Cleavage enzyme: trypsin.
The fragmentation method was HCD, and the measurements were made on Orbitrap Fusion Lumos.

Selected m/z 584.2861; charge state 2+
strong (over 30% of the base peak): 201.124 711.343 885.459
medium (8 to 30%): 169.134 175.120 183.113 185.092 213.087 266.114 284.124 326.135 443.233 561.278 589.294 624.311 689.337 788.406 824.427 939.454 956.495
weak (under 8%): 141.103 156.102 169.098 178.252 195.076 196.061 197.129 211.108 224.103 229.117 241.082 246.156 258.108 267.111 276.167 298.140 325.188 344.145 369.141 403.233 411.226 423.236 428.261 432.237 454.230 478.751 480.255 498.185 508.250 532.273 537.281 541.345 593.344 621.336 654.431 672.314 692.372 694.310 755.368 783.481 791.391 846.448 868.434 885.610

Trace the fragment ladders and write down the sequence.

Precursor m/z 584.2861 at 2+ works out to 1166.558 Da neutral mass.

Here is the y series, read from the C-terminus and starting from water plus a proton (19.018):
y1 175.120: +156.102 = R
y2 276.167: +101.047 = T
y3 423.236: +147.069 = F
y4 537.281: +114.045 = N
y5 624.311: +87.030 = S
y6 711.343: +87.032 = S
y7 824.427: +113.084 = L/I
y8 939.454: +115.027 = D
How far from the last y ion to MH+? 228.11 = a gap, perhaps D + L/I, or E + V, or M + P

From the N-terminus, the b series, with one proton (1.007) as its origin:
b2 229.117: +228.110 = a gap, perhaps D + L/I, or E + V, or M + P
b3 344.145: +115.028 = D

These singly charged ions give only part of the sequence: <gap 228.110>DLSSNFTR. Mass does not tell L from I, so L stands for either.

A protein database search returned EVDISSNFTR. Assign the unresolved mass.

- EV: calculated 228.111, observed 228.110
Total: 1166.557 Da calculated, 1166.558 Da from the precursor.

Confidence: secure
Matched peaks: 175.120 y1+ | 201.124 a2+ | 211.108 b2-H2O+ | 229.117 b2+ | 276.167 y2+ | 326.135 b3-H2O+ | 344.145 b3+ | 423.236 y3+ | 537.281 y4+ | 624.311 y5+ | 694.310 y6-NH3+ | 711.343 y6+ | 824.427 y7+ | 939.454 y8+
Probably co-isolated: DPAPVQEWAR/2 at m/z 584.79, with 213.087 b2+ | 246.156 y2+ | 284.124 b3+ | 432.237 y3+ | 561.278 y4+ | 689.337 y5+ | 788.406 y6+ | 885.459 y7+ | 956.495 y8+